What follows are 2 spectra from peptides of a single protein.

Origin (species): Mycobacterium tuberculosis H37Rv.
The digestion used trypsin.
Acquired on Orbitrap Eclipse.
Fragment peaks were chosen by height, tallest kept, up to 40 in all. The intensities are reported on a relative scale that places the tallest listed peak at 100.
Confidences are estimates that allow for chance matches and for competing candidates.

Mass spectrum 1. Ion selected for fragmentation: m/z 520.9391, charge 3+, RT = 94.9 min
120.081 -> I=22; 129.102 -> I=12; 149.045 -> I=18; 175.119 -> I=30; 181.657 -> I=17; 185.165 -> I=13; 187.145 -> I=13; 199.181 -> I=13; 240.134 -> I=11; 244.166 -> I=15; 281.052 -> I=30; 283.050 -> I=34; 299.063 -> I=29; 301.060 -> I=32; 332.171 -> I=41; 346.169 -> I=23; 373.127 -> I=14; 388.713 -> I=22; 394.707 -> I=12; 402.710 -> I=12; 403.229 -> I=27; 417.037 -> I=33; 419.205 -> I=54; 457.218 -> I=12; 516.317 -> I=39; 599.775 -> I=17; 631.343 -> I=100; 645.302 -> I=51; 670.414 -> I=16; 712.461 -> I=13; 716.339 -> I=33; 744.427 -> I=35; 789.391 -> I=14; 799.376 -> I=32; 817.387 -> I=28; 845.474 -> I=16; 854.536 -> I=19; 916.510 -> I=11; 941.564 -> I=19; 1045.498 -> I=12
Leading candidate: RFDPEATLDLIDR [0.99]
Fragment matches:
631.343  y(5)
419.205  b(3)
645.302  b(5)
516.317  y(4)
744.427  y(6)
716.339  b(6)
799.376  b(7)-H2O
175.119  y(1)
817.387  b(7)
403.229  y(3)
120.081  imm. F
845.474  y(7)
789.391  a(7)
1045.498  b(9)
916.510  y(8)

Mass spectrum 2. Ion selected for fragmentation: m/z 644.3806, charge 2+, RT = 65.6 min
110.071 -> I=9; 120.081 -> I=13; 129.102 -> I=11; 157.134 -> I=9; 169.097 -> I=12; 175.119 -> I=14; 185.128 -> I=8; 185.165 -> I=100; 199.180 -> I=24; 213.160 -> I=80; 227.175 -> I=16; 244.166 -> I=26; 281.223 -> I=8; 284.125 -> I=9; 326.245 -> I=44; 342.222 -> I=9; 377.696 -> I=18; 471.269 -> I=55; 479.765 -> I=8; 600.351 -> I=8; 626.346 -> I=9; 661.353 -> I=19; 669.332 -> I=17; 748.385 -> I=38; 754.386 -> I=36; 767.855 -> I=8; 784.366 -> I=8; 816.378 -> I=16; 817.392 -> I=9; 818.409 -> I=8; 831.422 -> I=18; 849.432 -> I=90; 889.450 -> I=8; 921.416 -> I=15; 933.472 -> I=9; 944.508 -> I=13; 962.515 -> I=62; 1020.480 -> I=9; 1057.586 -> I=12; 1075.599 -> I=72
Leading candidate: VILLTSGTTGTPK [0.99]
Fragment matches:
185.165  a(2)
849.432  y(9)
213.160  b(2)
1075.599  y(11)
962.515  y(10)
326.245  b(3)
748.385  y(8)
244.166  y(2)
199.180  int IL-CO
661.353  y(7)
831.422  y(9)-H2O
227.175  int IL
944.508  y(10)-H2O
1057.586  y(11)-H2O
129.102  y(1)-H2O

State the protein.
Long-chain-fatty-acid--CoA ligase FadD13 (fadD12, O06831).

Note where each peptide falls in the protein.
VILLTSGTTGTPK (196-208), RFDPEATLDLIDR (265-277).

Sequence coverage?
Coverage: 26 of 535 residues, 5%.